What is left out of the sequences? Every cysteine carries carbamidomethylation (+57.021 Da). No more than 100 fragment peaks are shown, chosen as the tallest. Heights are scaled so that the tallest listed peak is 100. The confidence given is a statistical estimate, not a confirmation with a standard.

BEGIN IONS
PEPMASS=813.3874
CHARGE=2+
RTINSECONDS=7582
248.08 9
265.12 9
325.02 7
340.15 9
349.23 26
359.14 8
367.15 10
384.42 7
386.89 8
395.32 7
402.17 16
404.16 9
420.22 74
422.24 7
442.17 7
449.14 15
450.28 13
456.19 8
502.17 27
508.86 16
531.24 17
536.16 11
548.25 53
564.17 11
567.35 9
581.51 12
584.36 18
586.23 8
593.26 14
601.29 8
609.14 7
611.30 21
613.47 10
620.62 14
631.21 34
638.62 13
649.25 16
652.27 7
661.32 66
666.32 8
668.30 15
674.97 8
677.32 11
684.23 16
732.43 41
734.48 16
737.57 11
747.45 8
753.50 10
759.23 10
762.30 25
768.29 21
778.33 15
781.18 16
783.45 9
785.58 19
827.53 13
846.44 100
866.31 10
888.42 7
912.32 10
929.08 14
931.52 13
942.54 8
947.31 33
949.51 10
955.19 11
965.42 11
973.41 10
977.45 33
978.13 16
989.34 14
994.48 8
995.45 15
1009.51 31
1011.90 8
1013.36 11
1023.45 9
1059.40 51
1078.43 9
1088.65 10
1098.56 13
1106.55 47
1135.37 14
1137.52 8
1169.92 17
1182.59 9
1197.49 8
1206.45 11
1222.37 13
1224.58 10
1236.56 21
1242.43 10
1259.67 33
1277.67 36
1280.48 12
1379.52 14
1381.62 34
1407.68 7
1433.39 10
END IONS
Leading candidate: EAFGDEMNALQATTK, 99%
PTMs: none | Elemental formula: C68H108N18O26S | Precursor mass error: +12.3 ppm | Matched intensity: 43% | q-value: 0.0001 | Protein match: Hypothetical_protein_conserved (CGC20_32510, A0A3S5H7I1) | Species: Leishmania donovani
Peak labels: 846.44 y8+, 420.22 y4+, 661.32 y6+, 548.25 y5+, 1106.55 y10+, 732.43 y7+, 1277.67 b12+, 631.21 b6-H2O+, 947.31 b9-H2O+, 977.45 y9+, 502.17 b5-H2O+, 349.23 y3+, 762.30 b7-H2O+, 611.30 y11++, 531.24 y5-NH3+, 649.25 b6+, 402.17 y4-H2O+, 965.42 b9+, 1206.45 b11+, 866.31 a8+, 248.08 y2+, 1078.43 b10+, 1407.68 y13-H2O+

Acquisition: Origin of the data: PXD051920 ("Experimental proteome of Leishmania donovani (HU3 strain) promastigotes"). In terms of species, the sample is from Leishmania donovani. The sample: strain: HU3; material: promastigote cells; time: mid-logarithmic growth phase; medium: RPMI with 10% fetal bovine serum and hemin. The digest was prepared with trypsin. Spectra from LTQ Orbitrap Velos. Fragment m/z values are accurate only to about 0.5.